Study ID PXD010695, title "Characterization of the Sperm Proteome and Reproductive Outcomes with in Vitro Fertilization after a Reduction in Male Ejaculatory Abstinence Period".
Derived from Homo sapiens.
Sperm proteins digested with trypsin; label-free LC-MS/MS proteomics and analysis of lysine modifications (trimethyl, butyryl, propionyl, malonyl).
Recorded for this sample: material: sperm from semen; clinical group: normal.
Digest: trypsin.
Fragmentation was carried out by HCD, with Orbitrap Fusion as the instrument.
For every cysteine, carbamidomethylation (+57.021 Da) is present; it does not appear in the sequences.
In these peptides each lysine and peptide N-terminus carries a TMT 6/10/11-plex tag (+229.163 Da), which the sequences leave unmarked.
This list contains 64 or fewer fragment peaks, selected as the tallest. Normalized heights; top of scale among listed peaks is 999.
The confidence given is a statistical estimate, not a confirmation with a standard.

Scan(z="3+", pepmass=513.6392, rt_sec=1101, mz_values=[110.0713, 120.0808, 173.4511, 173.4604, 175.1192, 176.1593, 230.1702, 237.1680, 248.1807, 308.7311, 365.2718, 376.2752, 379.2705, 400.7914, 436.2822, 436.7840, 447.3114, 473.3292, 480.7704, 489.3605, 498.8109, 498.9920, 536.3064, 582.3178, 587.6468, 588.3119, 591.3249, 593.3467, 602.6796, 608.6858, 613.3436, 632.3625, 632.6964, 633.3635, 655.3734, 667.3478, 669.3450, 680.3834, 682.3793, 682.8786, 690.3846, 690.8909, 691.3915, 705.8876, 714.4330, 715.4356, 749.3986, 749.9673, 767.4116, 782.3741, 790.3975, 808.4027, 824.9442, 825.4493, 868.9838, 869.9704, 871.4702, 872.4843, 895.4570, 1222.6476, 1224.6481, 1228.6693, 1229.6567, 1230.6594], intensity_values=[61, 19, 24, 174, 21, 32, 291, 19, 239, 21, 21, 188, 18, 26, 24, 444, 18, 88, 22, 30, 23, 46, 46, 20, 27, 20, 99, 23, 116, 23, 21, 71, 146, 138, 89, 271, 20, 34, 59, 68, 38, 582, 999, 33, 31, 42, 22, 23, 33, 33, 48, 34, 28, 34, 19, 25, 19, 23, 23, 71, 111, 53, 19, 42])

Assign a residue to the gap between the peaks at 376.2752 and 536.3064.
The peaks are 160.0312 apart, matching cysteine (C) with carbamidomethylation with residue mass 160.0306.

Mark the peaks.
376.2752: y1+ +K
536.3064: y2+ +C
667.3478: y3+ +M
782.3741: y4+ +D
895.4570: y5+ +L
379.2705: b3++ +GKL
436.7840: b4++ +D
582.3178: b6++ +MC
230.1702: tag ion

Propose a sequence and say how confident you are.
GKLDMCK
Confidence: confident

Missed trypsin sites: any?
The chain stayed uncut after K2, which makes 1.

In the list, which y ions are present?
y1, y2, y3, y4 and y5.